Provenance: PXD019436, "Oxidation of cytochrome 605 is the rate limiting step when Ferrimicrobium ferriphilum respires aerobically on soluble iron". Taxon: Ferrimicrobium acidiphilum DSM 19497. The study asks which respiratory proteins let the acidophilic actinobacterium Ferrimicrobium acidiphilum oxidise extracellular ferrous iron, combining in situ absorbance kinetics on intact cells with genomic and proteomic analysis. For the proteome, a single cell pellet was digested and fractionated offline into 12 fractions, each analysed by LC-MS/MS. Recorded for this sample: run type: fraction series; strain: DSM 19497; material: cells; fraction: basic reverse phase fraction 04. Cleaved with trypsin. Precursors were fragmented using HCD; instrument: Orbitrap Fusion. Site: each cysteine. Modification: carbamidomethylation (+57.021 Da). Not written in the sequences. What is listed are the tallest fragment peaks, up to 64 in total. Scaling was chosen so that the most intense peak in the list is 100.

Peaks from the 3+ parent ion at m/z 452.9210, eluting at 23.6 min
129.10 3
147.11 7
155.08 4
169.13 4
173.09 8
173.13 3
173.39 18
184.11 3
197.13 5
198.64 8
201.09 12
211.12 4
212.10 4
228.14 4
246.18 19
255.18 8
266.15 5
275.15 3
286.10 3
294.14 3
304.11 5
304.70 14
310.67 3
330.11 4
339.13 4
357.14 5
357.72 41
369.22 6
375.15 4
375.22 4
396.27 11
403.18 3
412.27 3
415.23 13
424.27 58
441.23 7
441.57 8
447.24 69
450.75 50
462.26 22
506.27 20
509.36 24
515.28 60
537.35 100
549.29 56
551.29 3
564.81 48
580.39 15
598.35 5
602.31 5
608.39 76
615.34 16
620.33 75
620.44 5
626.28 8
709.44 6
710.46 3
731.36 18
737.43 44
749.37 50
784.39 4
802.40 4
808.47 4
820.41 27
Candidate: ARPVLAQ[+0.9840]ASSEVK
Estimated confidence: confident
Explained intensity: 68% | Bonds covered: 10 of 12 | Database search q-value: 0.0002 | From protein: Transport permease protein (FEAC_26420, A0A0D8FRM3) | Residues: 2-14 | Organism: Ferrimicrobium acidiphilum | Precursor neutral mass: 1355.741 Da
Fragment annotation: y1 (147.11), y2 (246.18), y3 (375.22), y4 (462.26), y5 (549.29), y5++ (275.15), y6 (620.33), y6++ (310.67), y7 (749.37), y8 (820.41), b2 (228.14), b4 (424.27), b5 (537.35), b6 (608.39), b6++ (304.70), b7 (737.43), b7++ (369.22), b8 (808.47), y1-H2O (129.10), y6-H2O (602.31), y7-H2O (731.36), y8-H2O (802.40), b2-NH3 (211.12), a4 (396.27), a5 (509.36), a6 (580.39), a7 (709.44), precursor-NH3+++ (447.24), PV-CO internal (169.13), AQ[+0.9840]-CO internal (173.09), PV internal (197.13), AQ[+0.9840] internal (201.09), SSE-H2O internal (286.10), SSE internal (304.11), Q[+0.9840]ASS internal (375.15), SSEV internal (403.18)